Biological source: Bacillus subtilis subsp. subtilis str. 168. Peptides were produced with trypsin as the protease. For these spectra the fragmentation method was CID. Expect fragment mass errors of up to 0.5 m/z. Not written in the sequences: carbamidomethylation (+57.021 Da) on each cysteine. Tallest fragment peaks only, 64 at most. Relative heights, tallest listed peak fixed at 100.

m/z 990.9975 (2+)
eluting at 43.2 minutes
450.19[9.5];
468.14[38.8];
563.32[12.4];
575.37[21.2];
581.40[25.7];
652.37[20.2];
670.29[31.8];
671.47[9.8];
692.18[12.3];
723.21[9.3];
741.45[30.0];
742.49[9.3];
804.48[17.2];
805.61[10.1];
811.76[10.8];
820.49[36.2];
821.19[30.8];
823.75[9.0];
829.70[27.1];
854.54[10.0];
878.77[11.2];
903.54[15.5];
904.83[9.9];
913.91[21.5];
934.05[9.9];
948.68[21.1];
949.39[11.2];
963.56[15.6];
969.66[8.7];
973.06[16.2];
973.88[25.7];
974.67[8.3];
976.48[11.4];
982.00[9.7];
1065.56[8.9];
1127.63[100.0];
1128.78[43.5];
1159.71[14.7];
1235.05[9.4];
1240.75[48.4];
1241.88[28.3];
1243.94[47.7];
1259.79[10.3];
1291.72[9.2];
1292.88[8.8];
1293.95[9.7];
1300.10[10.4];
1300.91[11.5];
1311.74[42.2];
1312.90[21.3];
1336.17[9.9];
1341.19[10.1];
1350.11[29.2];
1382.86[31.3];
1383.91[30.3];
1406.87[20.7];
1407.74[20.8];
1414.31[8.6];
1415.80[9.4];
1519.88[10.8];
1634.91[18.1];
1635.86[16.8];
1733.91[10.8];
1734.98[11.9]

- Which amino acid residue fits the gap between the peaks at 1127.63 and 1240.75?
  The spacing of 113.12 matches leucine or isoleucine (L/I), whose residue mass is 113.08.

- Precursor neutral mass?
  1979.980 Da, the result of (m/z minus 1.00728) times 2.

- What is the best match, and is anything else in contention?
  (+26.02)-EADGSIAALHSVNDLDVTK, 0.85; or anything else, 0.15

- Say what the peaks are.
  575.37	y5
804.48	y7
903.54	y8
1127.63	y10
1240.75	y11
1311.74	y12
1382.86	y13
692.18	y13^2
820.49	y16^2
670.29	b7
741.45	b8
854.54	b9
1291.72	b13
1406.87	b14
1519.88	b15
1634.91	b16
1733.91	b17
581.40	b6-18
652.37	b7-18
1159.71	b12-18
963.56	a10
982.00	precursor-18^2
671.47	b7 M+1
742.49	b8 M+1
805.61	y7 M+1
1128.78	y10 M+1
1241.88	y11 M+1
1292.88	b13 M+1
1312.90	y12 M+1
1383.91	y13 M+1
1407.74	b14 M+1
1635.86	b16 M+1
1734.98	b17 M+1

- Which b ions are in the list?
  b7, b8, b9, b13, b14, b15, b16 and b17.

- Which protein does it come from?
  Flagellin (hag, P02968), residues 183 to 201.